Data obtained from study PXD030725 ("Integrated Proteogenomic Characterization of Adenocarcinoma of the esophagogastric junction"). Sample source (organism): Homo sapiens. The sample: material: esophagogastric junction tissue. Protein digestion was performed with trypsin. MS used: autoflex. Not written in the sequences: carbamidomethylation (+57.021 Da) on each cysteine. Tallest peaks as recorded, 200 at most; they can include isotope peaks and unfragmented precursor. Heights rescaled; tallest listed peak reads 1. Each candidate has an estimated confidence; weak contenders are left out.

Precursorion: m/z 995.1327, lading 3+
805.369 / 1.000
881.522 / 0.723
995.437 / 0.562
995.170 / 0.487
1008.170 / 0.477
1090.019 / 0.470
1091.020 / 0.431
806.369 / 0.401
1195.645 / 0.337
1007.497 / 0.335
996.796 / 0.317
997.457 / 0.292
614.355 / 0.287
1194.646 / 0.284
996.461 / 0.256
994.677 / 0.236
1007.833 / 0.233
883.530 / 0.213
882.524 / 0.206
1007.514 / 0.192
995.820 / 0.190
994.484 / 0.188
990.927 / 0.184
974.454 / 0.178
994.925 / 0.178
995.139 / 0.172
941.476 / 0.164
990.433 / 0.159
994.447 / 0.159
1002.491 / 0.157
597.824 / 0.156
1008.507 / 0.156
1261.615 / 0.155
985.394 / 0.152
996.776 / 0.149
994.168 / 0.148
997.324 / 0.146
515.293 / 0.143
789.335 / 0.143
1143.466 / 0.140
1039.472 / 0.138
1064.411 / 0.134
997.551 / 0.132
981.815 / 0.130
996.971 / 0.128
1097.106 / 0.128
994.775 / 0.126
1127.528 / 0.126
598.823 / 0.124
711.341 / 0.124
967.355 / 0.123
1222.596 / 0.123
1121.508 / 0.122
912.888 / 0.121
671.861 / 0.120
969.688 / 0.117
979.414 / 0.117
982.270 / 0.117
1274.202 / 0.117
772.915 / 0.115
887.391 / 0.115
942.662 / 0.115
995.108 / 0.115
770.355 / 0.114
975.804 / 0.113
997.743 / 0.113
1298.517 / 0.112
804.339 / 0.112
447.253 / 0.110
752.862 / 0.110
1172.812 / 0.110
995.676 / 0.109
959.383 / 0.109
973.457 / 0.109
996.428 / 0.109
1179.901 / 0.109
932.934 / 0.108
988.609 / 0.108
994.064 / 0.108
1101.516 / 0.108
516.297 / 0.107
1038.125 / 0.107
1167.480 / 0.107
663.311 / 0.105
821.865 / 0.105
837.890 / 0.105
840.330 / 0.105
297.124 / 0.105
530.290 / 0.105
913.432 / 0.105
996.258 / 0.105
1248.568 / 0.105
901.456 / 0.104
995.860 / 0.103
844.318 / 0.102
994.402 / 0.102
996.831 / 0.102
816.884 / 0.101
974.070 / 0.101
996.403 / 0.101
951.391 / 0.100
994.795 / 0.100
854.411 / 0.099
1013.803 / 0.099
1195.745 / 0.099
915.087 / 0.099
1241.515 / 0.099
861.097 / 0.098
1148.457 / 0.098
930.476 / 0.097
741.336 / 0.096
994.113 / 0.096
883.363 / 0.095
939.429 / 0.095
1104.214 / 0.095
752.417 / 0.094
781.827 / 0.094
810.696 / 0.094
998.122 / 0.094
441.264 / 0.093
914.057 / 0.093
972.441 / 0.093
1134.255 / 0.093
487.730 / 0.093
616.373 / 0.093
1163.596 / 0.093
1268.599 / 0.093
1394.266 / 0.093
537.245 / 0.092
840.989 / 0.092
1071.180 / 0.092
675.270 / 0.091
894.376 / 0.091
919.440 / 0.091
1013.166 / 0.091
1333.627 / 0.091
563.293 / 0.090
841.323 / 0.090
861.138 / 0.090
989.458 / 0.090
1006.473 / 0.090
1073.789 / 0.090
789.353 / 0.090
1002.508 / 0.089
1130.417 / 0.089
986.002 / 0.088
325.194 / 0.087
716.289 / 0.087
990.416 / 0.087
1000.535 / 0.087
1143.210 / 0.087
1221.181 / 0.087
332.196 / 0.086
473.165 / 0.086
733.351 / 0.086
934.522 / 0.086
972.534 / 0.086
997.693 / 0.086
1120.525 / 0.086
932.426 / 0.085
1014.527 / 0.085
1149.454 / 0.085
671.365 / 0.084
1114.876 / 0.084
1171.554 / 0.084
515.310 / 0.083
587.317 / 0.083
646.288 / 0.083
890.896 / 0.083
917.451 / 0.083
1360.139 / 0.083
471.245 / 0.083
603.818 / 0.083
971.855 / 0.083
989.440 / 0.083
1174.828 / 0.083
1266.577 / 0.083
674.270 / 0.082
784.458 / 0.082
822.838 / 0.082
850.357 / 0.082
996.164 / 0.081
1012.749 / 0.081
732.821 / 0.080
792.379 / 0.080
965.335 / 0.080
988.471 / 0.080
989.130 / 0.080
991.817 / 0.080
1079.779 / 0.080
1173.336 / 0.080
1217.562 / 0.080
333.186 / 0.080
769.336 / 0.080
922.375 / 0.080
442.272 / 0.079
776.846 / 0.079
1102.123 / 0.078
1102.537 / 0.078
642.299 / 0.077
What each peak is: 441.26 [y9^2]; 515.29 [y5]; 597.82 [y12^2]; 614.36 [y6]; 642.30 [b6]; 671.37 [y13^2]; 671.86 [y13^2 iso1]; 784.46 [y8]; 805.37 [b7]; 806.37 [b7 iso1]; 881.52 [y9]; 882.52 [y9 iso1]; 883.53 [y9 iso2]; 932.43 [y17^2]; 932.93 [y17^2 iso1]; 973.46 [b9]; 989.13 [precursor-H2O^3]; 989.46 [precursor-H2O^3 iso1]; 995.14 [precursor^3]; 997.46 [y18-NH3^2]; 1090.02 [y20^2]; 1102.54 [b10-H2O]; 1120.53 [b10]; 1171.55 [y21^2]; 1194.65 [y12]; 1195.65 [y12 iso1]
ID: INPSETYPAFCTTCFPSEPGLVGPSVR
How sure: 60%
Competing matches: anything else, 40%
Measured neutral mass: 2982.376 Da